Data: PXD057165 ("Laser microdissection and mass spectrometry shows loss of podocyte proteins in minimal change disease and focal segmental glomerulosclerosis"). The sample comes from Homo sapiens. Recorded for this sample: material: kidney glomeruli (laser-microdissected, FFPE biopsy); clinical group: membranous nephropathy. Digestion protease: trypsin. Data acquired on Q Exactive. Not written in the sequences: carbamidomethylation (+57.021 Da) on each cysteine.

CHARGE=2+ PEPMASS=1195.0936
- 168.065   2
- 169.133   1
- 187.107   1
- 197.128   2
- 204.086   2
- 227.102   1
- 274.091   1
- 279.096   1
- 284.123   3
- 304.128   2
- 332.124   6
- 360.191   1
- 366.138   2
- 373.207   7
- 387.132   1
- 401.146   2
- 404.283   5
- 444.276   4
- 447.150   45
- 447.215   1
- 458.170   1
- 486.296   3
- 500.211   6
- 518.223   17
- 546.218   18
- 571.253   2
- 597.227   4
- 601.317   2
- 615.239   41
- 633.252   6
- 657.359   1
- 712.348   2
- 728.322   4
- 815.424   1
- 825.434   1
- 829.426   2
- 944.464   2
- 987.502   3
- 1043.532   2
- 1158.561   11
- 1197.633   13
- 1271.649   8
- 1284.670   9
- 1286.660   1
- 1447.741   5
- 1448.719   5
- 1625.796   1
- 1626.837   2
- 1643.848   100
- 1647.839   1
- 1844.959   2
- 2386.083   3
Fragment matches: y3 (373.207), y4 (486.296), y5 (601.317), y7 (829.426), y9 (987.502), y11 (1197.633), y12 (1284.670), y13 (1447.741), y15 (1643.848), b3 (332.124), b4 (447.150), b5 (546.218), b6 (633.252), y15-NH3 (1626.837), b6-H2O (615.239), b7-H2O (728.322), a3 (304.128), a5 (518.223), internal-PV-CO (169.133), internal-VS (187.107), internal-PV (197.128), internal-PE (227.102), internal-YD (279.096), internal-PVY (360.191), internal-PVYSPL (657.359)
Sequences that fit:
1) [-17.0265]-QGYDVSIPVYSPLSAEVDLPEK	0.99
Molecular formula: C109H165N23O37 | Calculated mass: 2388.1737 Da | Precursor error: -0.4 ppm | Matched intensity: 79% | Bond coverage: 13 of 21 | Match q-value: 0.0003 | Source protein: Exostosin-2 (EXT2, Q93063) | Protein's organism: Homo sapiens